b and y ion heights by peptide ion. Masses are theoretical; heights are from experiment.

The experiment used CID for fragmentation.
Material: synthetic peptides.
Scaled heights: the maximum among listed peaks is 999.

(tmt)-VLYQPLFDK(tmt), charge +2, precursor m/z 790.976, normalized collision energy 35
> 848.508 999 (y5)
> 733.445 739 (b4)
> 1205.677 450 (b8)
> 376.276 430 (y1)
> 1139.630 310 (y7)
> 1252.714 310 (y8)
> 605.386 290 (b3)
> 442.323 250 (b2)
> 329.239 170 (b1)
> 976.567 130 (y6)
> 638.371 100 (y3)
> 491.303 80 (y2)
> 943.581 80 (b6)
> 1090.650 70 (b7)
> 751.455 50 (y4)
> 830.497 40 (b5)

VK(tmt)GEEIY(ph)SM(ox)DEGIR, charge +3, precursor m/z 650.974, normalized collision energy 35
> 590.241 999 (y9^2+)
> 823.361 779 (y7)
> 1066.391 639 (y8)
> 564.781 579 (b7^2+)
> 772.440 559 (b5)
> 589.294 549 (y5)
> 888.902 460 (b13^2+)
> 643.398 430 (b4)
> 608.297 380 (b8^2+)
> 474.267 340 (y4)
> 345.224 330 (y3)
> 386.724 310 (b5^2+)
> 803.849 300 (b11^2+)
> 443.266 280 (b6^2+)
> 739.328 230 (b10^2+)
> 457.334 220 (b2)
> 736.329 200 (y6)
> 747.795 180 (y12^2+)
> 832.360 180 (b12^2+)
> 681.814 150 (b9^2+)
> 885.524 140 (b6)
> 533.699 120 (y8^2+)
> 412.184 110 (y7^2+)
> 514.355 110 (b3)
> 322.202 100 (b4^2+)
> 926.424 100 (y13^2+)
> 1128.554 100 (b7)
> 288.203 90 (y2)
> 719.284 80 (y11^2+)
> 1179.475 70 (y9)
> 229.170 40 (b2^2+)
> 368.668 30 (y6^2+)
> 257.681 20 (b3^2+)
> 654.763 20 (y10^2+)
> 295.151 10 (y5^2+)
> 1308.518 10 (y10)

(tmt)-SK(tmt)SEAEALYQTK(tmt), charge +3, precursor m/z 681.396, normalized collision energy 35
> 637.871 999 (b8^2+)
> 581.329 769 (b7^2+)
> 768.445 440 (y4)
> 605.382 370 (y3)
> 545.811 350 (b6^2+)
> 783.432 340 (b10^2+)
> 477.323 320 (y2)
> 719.403 190 (b9^2+)
> 376.276 180 (y1)
> 445.771 180 (b4^2+)
> 881.529 110 (y5)
> 833.956 100 (b11^2+)
> 952.567 60 (y6)
> 481.290 50 (b5^2+)
> 1274.736 50 (b8)
> 476.787 40 (y6^2+)
> 1152.646 40 (y8)
> 576.827 30 (y8^2+)
> 1090.615 30 (b6)
> 337.734 20 (b2^2+)
> 761.492 20 (b3)
> 863.493 20 (y11^2+)
> 890.535 20 (b4)
> 961.572 20 (b5)
> 1161.652 20 (b7)
> 1437.799 20 (b9)
> 384.726 10 (y4^2+)
> 641.348 10 (y9^2+)
> 674.460 10 (b2)
> 1081.609 10 (y7)

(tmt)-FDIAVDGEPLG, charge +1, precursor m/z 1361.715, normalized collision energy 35
> 1076.546 999 (b8)
> 890.482 769 (b6)
> 1286.683 180 (b10)
> 676.387 160 (b4)
> 492.266 150 (b2)
> 775.455 150 (b5)
> 947.504 100 (b7)
> 605.350 90 (b3)
> 1173.599 40 (b9)

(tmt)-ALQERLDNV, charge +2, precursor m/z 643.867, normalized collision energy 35
> 528.306 999 (b7^2+)
> 585.327 330 (b8^2+)
> 414.291 90 (b2)
> 671.393 70 (b4)
> 542.350 60 (b3)
> 616.341 50 (y5)
> 986.527 40 (y8)
> 301.207 30 (b1)
> 873.442 20 (y7)
> 470.793 10 (b6^2+)
> 745.384 10 (y6)

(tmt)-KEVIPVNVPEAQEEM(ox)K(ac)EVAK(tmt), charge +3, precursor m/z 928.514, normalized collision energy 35
> 896.488 999 (b14^2+)
> 895.581 490 (b6)
> 838.424 370 (y12^2+)
> 1108.693 320 (b8)
> 1169.114 250 (b18^2+)
> 554.850 230 (b8^2+)
> 699.460 190 (b4)
> 447.313 180 (y2)
> 831.967 180 (b13^2+)
> 546.381 170 (y3)
> 1204.633 160 (b19^2+)
> 376.276 110 (y1)
> 1119.580 110 (b17^2+)
> 1043.040 100 (y16^2+)
> 675.424 90 (y4)
> 1205.745 90 (b9)
> 1675.841 90 (y12)
> 448.294 80 (b6^2+)
> 944.980 80 (y14^2+)
> 845.529 60 (y5)
> 887.958 60 (y13^2+)
> 1250.650 60 (y8)
> 586.376 40 (b3)
> 1055.059 40 (b16^2+)
> 767.446 30 (b12^2+)
> 796.513 30 (b5)
> 1099.582 30 (y17^2+)
> 1213.638 30 (y19^2+)
> 1378.708 30 (y9)
> 358.265 20 (b1)
> 625.829 20 (y8^2+)
> 703.416 20 (b11^2+)
> 1009.624 20 (b7)
> 1121.607 20 (y7)
> 1888.952 20 (y14)
> 496.786 10 (y6^2+)
> 505.316 10 (b7^2+)
> 689.858 10 (y9^2+)
> 992.565 10 (y6)
> 1334.788 10 (b10)
> 1405.825 10 (b11)
> 1533.884 10 (b12)

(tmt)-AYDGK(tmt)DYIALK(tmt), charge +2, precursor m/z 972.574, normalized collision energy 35
> 683.429 999 (y8^2+)
> 836.544 490 (y5)
> 579.298 480 (b3)
> 1108.604 480 (b6)
> 376.276 470 (y1)
> 1365.851 440 (y8)
> 951.571 410 (y6)
> 560.397 190 (y3)
> 1568.872 180 (b10)
> 740.942 140 (y9^2+)
> 784.940 130 (b10^2+)
> 489.360 120 (y2)
> 728.398 120 (b9^2+)
> 673.481 100 (y4)
> 822.474 100 (y10^2+)
> 1271.667 90 (b7)
> 1384.751 90 (b8)
> 476.289 80 (y6^2+)
> 1455.788 80 (b9)
> 1480.878 70 (y9)
> 554.806 60 (b6^2+)
> 636.319 60 (b4)
> 464.271 50 (b2)
> 301.207 40 (b1)
> 692.879 40 (b8^2+)
> 993.577 40 (b5)
> 654.918 20 (y7^2+)
> 1643.941 20 (y10)
> 1308.829 10 (y7)

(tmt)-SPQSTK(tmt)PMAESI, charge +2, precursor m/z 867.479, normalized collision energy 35
> 758.416 999 (b10^2+)
> 801.932 470 (b11^2+)
> 1417.756 330 (y11)
> 544.329 260 (b6^2+)
> 658.376 260 (b8^2+)
> 1087.651 250 (b6)
> 693.894 230 (b9^2+)
> 647.307 170 (y6)
> 709.382 170 (y11^2+)
> 317.202 160 (b1)
> 1192.645 110 (y9)
> 1004.565 90 (y7)
> 542.314 60 (b3)
> 629.346 60 (b4)
> 1105.612 60 (y8)
> 730.393 50 (b5)
> 592.856 20 (b7^2+)
> 1320.703 10 (y10)

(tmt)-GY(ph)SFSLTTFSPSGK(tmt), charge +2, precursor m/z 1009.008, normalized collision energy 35
> 617.253 999 (b3)
> 704.414 819 (y5)
> 952.530 539 (y7)
> 1053.578 529 (y8)
> 851.354 470 (b5)
> 964.438 360 (b6)
> 1253.694 220 (y10)
> 1166.533 200 (b8)
> 764.322 180 (b4)
> 376.276 160 (y1)
> 433.297 120 (y2)
> 1400.634 120 (b10)
> 530.221 90 (b2)
> 1487.794 90 (y12)
> 520.329 70 (y3)
> 1313.602 70 (b9)
> 700.885 60 (y11^2+)
> 1641.740 40 (b13)
> 1065.486 30 (b7)
> 1497.686 30 (b11)
> 287.192 20 (b1)
> 627.351 20 (y10^2+)
> 1584.719 20 (b12)
> 476.769 10 (y7^2+)
> 583.835 10 (y9^2+)
> 1730.824 10 (y13)

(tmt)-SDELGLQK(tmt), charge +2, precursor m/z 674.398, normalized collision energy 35
> 432.229 999 (b2)
> 561.272 939 (b3)
> 916.567 819 (y6)
> 787.524 589 (y5)
> 376.276 400 (y1)
> 504.334 400 (y2)
> 731.377 330 (b5)
> 844.461 330 (b6)
> 972.520 330 (b7)
> 617.418 160 (y3)
> 1031.593 160 (y7)
> 317.202 80 (b1)

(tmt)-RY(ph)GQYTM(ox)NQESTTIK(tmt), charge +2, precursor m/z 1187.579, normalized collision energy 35
> 778.487 999 (y5)
> 376.276 909 (y1)
> 1149.631 639 (y8)
> 489.360 460 (y2)
> 977.444 430 (b5)
> 1078.492 420 (b6)
> 1596.672 420 (b10)
> 590.407 360 (y3)
> 691.455 270 (y4)
> 814.381 260 (b4)
> 1296.667 250 (y9)
> 907.530 240 (y6)
> 1998.883 210 (b14)
> 892.879 200 (b12^2+)
> 1035.588 200 (y7)
> 1397.714 170 (y10)
> 386.271 150 (b1)
> 994.947 150 (y14^2+)
> 1339.570 150 (b8)
> 1467.629 140 (b9)
> 798.839 130 (b10^2+)
> 686.322 110 (b3)
> 999.945 110 (b14^2+)
> 1560.778 110 (y11)
> 629.301 100 (b2)
> 1784.751 90 (b12)
> 842.355 80 (b11^2+)
> 1688.836 80 (y12)
> 1225.527 60 (b7)
> 699.361 50 (y10^2+)
> 734.318 50 (b9^2+)
> 943.403 40 (b13^2+)
> 575.319 30 (y8^2+)
> 780.892 30 (y11^2+)
> 613.267 20 (b7^2+)
> 648.837 20 (y9^2+)
> 873.432 20 (y13^2+)
> 1683.704 20 (b11)
> 670.289 10 (b8^2+)
> 1988.887 10 (y14)

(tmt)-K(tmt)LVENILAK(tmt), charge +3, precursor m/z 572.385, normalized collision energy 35
> 521.837 999 (b5^2+)
> 560.397 450 (y3)
> 464.815 400 (b4^2+)
> 634.921 400 (b7^2+)
> 447.313 380 (y2)
> 578.379 320 (b6^2+)
> 400.294 180 (b3^2+)
> 350.760 130 (b2^2+)
> 376.276 130 (y1)
> 787.524 110 (y5)
> 508.321 100 (y7^2+)
> 564.863 80 (y8^2+)
> 670.439 80 (b8^2+)
> 673.481 80 (y4)
> 916.567 70 (y6)
> 337.244 60 (y4^2+)
> 294.218 50 (b1^2+)
> 280.702 30 (y3^2+)
> 700.512 20 (b2)
> 799.581 20 (b3)
> 928.623 20 (b4)
> 1015.635 20 (y7)
> 1042.666 20 (b5)
> 587.428 10 (b1)

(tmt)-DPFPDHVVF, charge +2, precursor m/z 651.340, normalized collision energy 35
> 519.266 999 (b7^2+)
> 568.801 989 (b8^2+)
> 469.732 619 (b6^2+)
> 345.197 150 (b1)
> 957.483 100 (y8)
> 801.398 70 (b5)
> 589.318 50 (b3)
> 938.457 50 (b6)
> 501.282 20 (y4)
> 713.362 20 (y6)
> 1037.525 20 (b7)